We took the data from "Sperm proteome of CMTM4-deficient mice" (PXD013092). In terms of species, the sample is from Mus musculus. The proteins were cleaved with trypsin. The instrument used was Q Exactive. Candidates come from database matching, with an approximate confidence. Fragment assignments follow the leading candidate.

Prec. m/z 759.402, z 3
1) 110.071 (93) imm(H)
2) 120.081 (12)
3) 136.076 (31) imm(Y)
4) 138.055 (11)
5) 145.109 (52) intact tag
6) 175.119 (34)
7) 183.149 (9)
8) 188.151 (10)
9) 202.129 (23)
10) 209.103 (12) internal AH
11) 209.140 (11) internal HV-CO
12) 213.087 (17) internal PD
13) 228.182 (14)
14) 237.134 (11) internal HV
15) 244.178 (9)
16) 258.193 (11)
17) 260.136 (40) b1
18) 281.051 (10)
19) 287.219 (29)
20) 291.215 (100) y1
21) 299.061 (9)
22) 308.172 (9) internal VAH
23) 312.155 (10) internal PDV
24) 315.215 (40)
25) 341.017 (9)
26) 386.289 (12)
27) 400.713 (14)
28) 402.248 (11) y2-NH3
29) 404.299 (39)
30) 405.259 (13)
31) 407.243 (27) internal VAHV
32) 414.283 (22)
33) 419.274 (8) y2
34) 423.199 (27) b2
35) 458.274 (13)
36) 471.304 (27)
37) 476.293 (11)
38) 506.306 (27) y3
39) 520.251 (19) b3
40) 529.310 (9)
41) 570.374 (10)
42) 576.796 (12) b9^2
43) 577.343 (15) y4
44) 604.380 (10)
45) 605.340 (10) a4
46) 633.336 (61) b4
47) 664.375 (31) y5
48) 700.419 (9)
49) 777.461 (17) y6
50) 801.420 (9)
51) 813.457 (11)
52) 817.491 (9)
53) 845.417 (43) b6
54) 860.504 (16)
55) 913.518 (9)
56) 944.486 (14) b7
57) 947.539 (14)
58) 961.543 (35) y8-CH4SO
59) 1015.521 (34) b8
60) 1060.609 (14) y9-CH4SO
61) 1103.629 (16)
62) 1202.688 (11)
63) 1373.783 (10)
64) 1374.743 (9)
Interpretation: [iTRAQ4plex]-DYPLPDVAHVTM[Oxidation]LSASQK[iTRAQ4plex]
P(correct): 99%
Lower-ranked matches: none in contention
Mods: an iTRAQ 4-plex tag on the N-terminus, oxidation on M12 and an iTRAQ 4-plex tag on K18
Chemical formula: C95[13C]6H162N24[15N]2O31S
Calculated mass: 2275.1762 Da
Matched intensity: 60%
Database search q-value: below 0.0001
Protein match: Cytochrome c oxidase subunit 4 isoform 1, mitochondrial (Cox4i1, P19783)
Precursor neutral mass: 2275.184 Da